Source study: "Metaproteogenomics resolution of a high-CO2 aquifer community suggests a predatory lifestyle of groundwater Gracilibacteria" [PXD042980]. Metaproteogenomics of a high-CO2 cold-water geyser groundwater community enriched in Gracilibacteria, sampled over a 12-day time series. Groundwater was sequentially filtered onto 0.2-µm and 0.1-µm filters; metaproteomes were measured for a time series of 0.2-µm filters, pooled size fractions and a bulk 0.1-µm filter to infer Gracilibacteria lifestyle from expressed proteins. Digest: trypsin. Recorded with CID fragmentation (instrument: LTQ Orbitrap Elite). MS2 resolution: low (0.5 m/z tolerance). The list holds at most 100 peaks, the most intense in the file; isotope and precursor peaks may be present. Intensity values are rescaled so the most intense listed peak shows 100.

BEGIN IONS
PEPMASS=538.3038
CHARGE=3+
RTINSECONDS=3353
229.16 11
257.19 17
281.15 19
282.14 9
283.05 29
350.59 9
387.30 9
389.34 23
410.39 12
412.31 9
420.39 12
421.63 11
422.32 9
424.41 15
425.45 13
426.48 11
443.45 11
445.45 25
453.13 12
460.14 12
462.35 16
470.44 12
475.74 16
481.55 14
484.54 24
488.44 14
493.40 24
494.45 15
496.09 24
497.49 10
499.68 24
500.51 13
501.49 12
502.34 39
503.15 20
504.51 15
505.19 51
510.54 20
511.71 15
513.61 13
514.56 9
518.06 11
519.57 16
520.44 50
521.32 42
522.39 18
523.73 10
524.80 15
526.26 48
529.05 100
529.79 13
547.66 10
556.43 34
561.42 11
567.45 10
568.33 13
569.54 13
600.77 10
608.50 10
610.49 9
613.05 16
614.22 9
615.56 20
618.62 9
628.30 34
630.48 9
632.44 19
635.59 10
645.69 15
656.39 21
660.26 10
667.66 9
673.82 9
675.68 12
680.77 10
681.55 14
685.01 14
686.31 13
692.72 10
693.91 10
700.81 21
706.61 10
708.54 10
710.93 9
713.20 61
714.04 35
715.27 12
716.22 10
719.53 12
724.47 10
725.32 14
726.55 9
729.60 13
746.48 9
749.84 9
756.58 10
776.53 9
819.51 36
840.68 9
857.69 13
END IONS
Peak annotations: y3 at 389.34; y8 2+ at 493.40; y4 at 502.34; b5 at 529.05; b10 2+ at 556.43; b11 2+ or y11-H2O 2+ at 613.05; y5 at 615.56; b6 at 628.30; y6 at 729.60
Rank 1: IQESAVQQNLITLR (99%)
Mods: none
Molecular formula: C69H121N21O23
Theoretical neutral mass: 1611.8944 Da
Error: -3.0 ppm
Cleavages seen: 6 of 13
Measured neutral mass: 1611.890 Da
Stretches of unproven order: I1-A5, T12-R14